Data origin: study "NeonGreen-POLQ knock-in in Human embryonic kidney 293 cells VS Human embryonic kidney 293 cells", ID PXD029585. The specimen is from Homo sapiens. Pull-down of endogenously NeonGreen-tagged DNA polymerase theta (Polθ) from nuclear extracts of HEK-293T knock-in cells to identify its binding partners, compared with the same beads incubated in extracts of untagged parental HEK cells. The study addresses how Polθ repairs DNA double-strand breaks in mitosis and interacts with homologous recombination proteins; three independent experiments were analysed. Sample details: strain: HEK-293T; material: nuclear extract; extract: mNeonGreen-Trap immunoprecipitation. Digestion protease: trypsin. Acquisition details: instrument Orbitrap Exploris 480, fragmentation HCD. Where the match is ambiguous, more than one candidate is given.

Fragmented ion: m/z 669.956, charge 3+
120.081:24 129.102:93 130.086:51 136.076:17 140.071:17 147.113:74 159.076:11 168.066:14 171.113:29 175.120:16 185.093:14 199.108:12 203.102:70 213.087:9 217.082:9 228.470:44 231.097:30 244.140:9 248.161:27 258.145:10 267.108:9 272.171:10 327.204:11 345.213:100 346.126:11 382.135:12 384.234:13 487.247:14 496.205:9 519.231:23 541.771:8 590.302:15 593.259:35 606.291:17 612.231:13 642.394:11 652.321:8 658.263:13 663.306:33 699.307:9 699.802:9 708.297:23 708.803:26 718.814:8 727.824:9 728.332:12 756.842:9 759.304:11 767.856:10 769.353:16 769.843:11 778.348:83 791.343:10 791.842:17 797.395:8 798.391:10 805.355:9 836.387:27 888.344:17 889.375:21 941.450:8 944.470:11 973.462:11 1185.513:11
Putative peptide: TEDEHFEFHSRPC(+47.98)PTK
Certainty: high
Close rivals: none
Modifications: trioxidation on C13
Elemental formula: C85H122N24O31S
Intensity explained: 59%
Bonds covered: 12 of 15
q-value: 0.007
Protein: Targeting protein for Xklp2 (TPX2, Q9ULW0)
Position in protein: 450-465
Organism: Homo sapiens
Measured neutral mass: 2006.846 Da
Residues whose order the peaks leave open: T1-E2, E4-H5, S10-R11
Labelled peaks:
345.213: y3
129.102: y1-H2O
147.113: y1
203.102: a2
130.086: y1-NH3
593.259: y5
231.097: b2
171.113: int(PT-CO)
248.161: y2
836.387: y7
708.803: b11 2+ iso1
120.081: imm F
708.297: b11 2+
889.375: y14 2+
888.344: b7
612.231: b5
382.135: int(DEH)
199.108: int(PT)
973.462: y8
759.304: b6
346.126: b3
327.204: y3-H2O
244.140: int(SR)
699.802: b11-NH3 2+
699.307: b11-H2O 2+
213.087: b2-H2O
756.842: b12 2+
267.108: int(EH)
496.205: y4